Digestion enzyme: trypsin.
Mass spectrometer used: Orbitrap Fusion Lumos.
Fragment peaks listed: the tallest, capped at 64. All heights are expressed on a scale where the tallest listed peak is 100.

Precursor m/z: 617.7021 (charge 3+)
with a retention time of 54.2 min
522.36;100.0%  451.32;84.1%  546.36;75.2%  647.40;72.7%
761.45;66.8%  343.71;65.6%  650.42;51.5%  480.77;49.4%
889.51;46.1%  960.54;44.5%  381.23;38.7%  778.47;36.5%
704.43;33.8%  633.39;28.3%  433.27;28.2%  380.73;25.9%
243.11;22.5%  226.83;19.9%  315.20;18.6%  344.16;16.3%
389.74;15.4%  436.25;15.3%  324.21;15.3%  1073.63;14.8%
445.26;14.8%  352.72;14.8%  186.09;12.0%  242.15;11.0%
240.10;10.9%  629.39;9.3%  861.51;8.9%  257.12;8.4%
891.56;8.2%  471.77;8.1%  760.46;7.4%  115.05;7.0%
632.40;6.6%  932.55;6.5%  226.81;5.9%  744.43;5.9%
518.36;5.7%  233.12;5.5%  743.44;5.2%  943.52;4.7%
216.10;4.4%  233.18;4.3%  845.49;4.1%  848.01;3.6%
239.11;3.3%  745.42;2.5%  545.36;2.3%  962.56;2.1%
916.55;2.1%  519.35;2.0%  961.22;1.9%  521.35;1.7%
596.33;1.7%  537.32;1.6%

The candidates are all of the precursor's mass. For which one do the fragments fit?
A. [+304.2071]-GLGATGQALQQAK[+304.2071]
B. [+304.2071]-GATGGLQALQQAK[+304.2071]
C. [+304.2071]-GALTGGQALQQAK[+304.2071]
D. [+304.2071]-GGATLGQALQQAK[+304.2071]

It is C, [+304.2071]-GALTGGQALQQAK[+304.2071].

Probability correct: 99%
Identified fragments: 451.32: y(1), 522.36: y(2), 650.42: y(3), 778.47: y(4), 389.74: y(4)^2+, 891.56: y(5), 433.27: b(2), 546.36: b(3), 647.40: b(4), 704.43: b(5), 761.45: b(6), 889.51: b(7), 960.54: b(8), 1073.63: b(9), 632.40: y(3)-H2O, 633.39: y(3)-NH3, 760.46: y(4)-H2O, 381.23: y(4)-NH3^2+, 629.39: b(4)-H2O, 743.44: b(6)-H2O, 943.52: b(8)-NH3, 518.36: a(3), 861.51: a(7), 932.55: a(8), 115.05: int. GG, 186.09: int. GQ, 216.10: int. TGG, 242.15: int. LQ, 243.11: int. GGQ, 257.12: int. QQ, 344.16: int. TGGQ